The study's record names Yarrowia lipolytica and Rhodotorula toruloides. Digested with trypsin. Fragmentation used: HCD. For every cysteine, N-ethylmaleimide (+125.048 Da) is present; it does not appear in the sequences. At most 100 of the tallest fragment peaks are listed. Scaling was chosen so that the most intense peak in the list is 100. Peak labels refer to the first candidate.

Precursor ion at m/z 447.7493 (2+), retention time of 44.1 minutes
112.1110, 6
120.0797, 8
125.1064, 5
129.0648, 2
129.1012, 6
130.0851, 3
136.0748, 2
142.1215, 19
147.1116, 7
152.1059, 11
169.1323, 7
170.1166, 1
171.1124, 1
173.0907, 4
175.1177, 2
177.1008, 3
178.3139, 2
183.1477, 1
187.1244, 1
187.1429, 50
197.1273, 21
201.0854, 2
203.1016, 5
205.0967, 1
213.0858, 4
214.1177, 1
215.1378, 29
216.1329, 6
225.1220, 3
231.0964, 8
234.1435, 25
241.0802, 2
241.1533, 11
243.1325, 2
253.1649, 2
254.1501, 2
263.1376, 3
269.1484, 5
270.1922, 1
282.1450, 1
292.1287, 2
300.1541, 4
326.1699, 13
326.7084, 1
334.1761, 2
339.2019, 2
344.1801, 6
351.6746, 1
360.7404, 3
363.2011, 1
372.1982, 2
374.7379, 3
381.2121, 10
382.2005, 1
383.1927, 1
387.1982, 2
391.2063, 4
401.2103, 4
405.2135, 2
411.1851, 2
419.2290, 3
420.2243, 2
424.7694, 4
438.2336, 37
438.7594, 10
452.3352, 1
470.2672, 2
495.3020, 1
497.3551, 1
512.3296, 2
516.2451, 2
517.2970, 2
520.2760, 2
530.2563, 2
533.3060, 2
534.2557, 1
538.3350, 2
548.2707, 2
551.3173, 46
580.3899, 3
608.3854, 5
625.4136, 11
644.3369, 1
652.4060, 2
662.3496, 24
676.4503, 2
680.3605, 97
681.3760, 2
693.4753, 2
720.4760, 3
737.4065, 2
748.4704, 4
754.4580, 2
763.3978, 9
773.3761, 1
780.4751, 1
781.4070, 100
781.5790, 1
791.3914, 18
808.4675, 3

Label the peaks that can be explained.
147.1116	y1
234.1435	y2
381.2121	y3
438.2336	y4
551.3173	y5
680.3605	y6
781.4070	y7
391.2063	y7^2+
215.1378	b2
344.1801	b3
129.1012	y1-H2O
130.0851	y1-NH3
216.1329	y2-H2O
363.2011	y3-H2O
420.2243	y4-H2O
533.3060	y5-H2O
662.3496	y6-H2O
763.3978	y7-H2O
382.2005	y7-H2O^2+
197.1273	b2-H2O
326.1699	b3-H2O
187.1429	a2
171.1124	int(LG)
177.1008	int(GF-CO)
203.1016	int(TE-CO)
205.0967	int(GF)
213.0858	int(TE-H2O)
225.1220	int(EL-H2O)
231.0964	int(TE)
243.1325	int(EL)
282.1450	int(ELG-H2O)
292.1287	int(GFS)
300.1541	int(ELG)
405.2135	int(LGFS)
120.0797	Imm-F

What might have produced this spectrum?
LTELGFSK
Match probability: 99%

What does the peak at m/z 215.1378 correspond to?
m/z 215.1378, ion b2, the first 2 residues (LT), charge 1+.

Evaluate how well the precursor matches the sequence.
Computed m/z 447.7502, giving -2.0 ppm error.

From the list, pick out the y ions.
y1, y2, y3, y4, y5, y6 and y7.